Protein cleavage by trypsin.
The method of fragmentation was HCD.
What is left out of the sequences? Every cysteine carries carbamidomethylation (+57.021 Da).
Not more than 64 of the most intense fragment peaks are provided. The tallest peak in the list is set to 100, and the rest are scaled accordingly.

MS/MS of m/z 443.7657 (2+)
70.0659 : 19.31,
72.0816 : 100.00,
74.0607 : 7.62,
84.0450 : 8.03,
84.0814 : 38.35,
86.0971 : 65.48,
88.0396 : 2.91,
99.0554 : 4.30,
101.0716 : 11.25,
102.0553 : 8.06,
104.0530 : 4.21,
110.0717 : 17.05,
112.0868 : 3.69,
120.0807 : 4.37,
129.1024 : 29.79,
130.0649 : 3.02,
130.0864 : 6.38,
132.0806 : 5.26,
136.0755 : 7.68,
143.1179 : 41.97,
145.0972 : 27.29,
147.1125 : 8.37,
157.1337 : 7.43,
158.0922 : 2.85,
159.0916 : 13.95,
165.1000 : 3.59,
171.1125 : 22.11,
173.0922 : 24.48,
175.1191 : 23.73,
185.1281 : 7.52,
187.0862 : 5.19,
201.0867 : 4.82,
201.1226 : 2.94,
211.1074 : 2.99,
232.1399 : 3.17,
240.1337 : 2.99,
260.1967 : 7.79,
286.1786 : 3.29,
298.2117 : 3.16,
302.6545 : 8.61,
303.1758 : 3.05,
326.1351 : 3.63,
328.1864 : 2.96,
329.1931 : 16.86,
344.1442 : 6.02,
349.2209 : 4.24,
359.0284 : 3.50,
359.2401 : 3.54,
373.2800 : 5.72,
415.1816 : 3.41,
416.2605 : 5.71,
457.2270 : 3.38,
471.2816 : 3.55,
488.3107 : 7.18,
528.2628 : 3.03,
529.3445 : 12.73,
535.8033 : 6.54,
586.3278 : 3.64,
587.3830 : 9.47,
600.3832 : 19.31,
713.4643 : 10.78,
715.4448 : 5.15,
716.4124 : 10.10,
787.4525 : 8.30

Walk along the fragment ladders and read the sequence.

Converting the precursor at m/z 443.7657 (2+) to neutral mass gives 885.517 Da.

y series from the C-terminal end, starting value H2O + H+ (19.018):
y1 147.1125: +128.0947 = K
y2 260.1967: +113.0842 = L/I
y3 373.2800: +113.0833 = L/I
y4 488.3107: +115.0307 = D
y5 587.3830: +99.0723 = V
y6 716.4124: +129.0294 = E
y7 787.4525: +71.0401 = A
Whole peptide (MH+) minus the last y ion: 99.07 = V

Matched peptide: VAEVDLLK. Calculated mass: 885.517 Da. The steps do not tell L from I, so the letters chosen there are not shown by the ladders.

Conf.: 99%
Peak assignments:
72.0816 → immonium V
84.0450 → immonium E-H2O
84.0814 → immonium K-NH3
86.0971 → immonium L/I
88.0396 → immonium D
102.0553 → immonium E
129.1024 → y(1)-H2O
130.0864 → y(1)-NH3
143.1179 → a(2)
147.1125 → y(1)
171.1125 → b(2)
173.0922 → internal AE-CO
201.0867 → internal AE
260.1967 → y(2)
326.1351 → internal EVD-H2O
328.1864 → internal VDL
344.1442 → internal EVD
373.2800 → y(3)
415.1816 → internal AEVD
457.2270 → internal EVDL
471.2816 → y(4)-NH3
488.3107 → y(4)
587.3830 → y(5)
716.4124 → y(6)
787.4525 → y(7)